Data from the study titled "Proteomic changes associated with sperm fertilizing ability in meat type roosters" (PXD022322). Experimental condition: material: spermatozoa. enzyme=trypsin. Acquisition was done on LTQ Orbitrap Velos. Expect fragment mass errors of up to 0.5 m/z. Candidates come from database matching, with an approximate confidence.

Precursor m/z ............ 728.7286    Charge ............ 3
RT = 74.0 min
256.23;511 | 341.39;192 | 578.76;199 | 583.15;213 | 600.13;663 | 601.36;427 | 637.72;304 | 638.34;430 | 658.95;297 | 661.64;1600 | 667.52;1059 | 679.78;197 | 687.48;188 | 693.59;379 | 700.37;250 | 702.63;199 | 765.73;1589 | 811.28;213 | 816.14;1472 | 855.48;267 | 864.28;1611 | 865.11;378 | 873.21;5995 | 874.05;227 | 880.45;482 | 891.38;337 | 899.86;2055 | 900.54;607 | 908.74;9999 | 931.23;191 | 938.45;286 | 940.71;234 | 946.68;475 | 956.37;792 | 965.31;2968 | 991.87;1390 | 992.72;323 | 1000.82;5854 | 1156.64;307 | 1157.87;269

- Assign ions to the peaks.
  700.37 [y6] | 946.68 [y8] | 1156.64 [y10] | 658.95 [y11++] | 765.73 [y13++] | 816.14 [y14++] | 873.21 [y15++] | 908.74 [y16++] | 965.31 [y17++] | 1000.82 [y18++] | 667.52 [y18+++] | 256.23 [b3] | 693.59 [b13++] | 864.28 [y15-H2O++] | 661.64 [y18-H2O+++] | 899.86 [y16-H2O++ or y16-NH3++] | 991.87 [y18-H2O++ or y18-NH3++]

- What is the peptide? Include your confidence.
  AIAIANTVNC[+57.0215]PLFVVHVMSK
Confidence: 99%

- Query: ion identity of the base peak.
  m/z 908.74 is y16++: the last 16 residues (ANTVNCPLFVVHVMSK), charge 2+.

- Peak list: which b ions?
  b3 and b13.

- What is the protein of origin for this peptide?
  Dihydropyrimidinase (DPYS, A0A8V0YK52), residues 278 to 297.